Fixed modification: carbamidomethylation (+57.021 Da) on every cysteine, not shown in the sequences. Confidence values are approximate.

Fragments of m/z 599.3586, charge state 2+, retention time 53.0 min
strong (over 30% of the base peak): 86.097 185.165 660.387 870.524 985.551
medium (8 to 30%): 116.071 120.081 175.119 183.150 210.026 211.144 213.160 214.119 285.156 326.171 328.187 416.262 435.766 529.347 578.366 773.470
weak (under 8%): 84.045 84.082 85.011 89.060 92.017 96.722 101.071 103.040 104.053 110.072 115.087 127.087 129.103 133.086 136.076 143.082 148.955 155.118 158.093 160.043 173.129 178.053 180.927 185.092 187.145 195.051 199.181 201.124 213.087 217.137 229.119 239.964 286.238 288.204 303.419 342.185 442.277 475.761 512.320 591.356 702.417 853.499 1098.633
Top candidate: VLDPLMLQLR (high)
PTMs: none; Formula: C54H96N14O14S; Calculated monoisotopic mass: 1196.6951 Da; Intensity explained: 74%; Backbone bonds with an ion: 9 of 9; Protein: HEAT repeat domain-containing protein (NITINOP_1706, A0A0S4KTN3); Measured neutral mass: 1196.703 Da; Residues whose order the peaks leave open: none
Peak labels:
870.524 → y7+
86.097 → imm. L/I
185.165 → a2+
660.387 → y5+
985.551 → y8+
213.160 → b2+
183.150 → int. PL-CO
529.347 → y4+
435.766 → y7++
175.119 → y1+
773.470 → y6+
211.144 → int. PL
328.187 → b3+
326.171 → int. LDP
416.262 → y3+
213.087 → int. DP
185.092 → int. DP-CO
84.045 → imm. Q-NH3
342.185 → int. PLM
288.204 → y2+
104.053 → imm. M
229.119 → int. LD
1098.633 → y9+
201.124 → int. LD-CO
853.499 → y7-NH3+
101.071 → imm. Q
158.093 → y1-NH3+
512.320 → y4-NH3+

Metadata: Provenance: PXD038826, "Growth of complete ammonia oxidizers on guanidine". Organism(s): Candidatus Nitrospira inopinata. Proteins were proteolysed with trypsin. Acquisition details: instrument Q Exactive HF, fragmentation HCD.